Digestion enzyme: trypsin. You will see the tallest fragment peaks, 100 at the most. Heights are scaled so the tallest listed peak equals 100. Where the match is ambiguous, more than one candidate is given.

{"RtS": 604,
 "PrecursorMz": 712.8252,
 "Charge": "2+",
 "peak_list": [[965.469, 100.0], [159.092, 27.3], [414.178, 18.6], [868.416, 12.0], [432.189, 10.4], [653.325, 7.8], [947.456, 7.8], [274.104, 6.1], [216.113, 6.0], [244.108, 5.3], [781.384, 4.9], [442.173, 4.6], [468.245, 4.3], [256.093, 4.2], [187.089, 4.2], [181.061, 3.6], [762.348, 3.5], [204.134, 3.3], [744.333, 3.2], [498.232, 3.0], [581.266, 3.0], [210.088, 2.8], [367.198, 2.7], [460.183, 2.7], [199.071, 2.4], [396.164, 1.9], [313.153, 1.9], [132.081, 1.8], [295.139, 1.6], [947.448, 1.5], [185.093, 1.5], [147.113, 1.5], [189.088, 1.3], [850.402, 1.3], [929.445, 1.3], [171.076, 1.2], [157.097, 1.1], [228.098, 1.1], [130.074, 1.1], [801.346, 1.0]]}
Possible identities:
  ESGWPSQGQTYGK (confidence 0.99)
Modified residues: none | Elemental formula: C62H89N17O22 | Precursor mass error: -0.7 ppm | Cleavages seen: 9 of 12 | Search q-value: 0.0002 | Neutral mass: 1423.636 Da | Residues whose order the peaks leave open: E1-G3, G8-Q9
Interpreted peaks: 147.113 = y1 | 157.097 = internal PS-CO | 159.092 = Imm-W | 185.093 = internal PS | 189.088 = a2 | 199.071 = b2-H2O | 204.134 = y2 | 216.113 = internal GW-CO | 244.108 = internal GW | 256.093 = b3-H2O | 274.104 = b3 | 295.139 = internal PSQ-H2O | 313.153 = internal PSQ | 367.198 = y3 | 432.189 = a4 | 442.173 = b4-H2O | 460.183 = b4 | 468.245 = y4 | 498.232 = internal PSQGQ | 653.325 = y6 | 781.384 = y7 | 850.402 = y8-H2O | 868.416 = y8 | 947.456 = y9-H2O | 965.469 = y9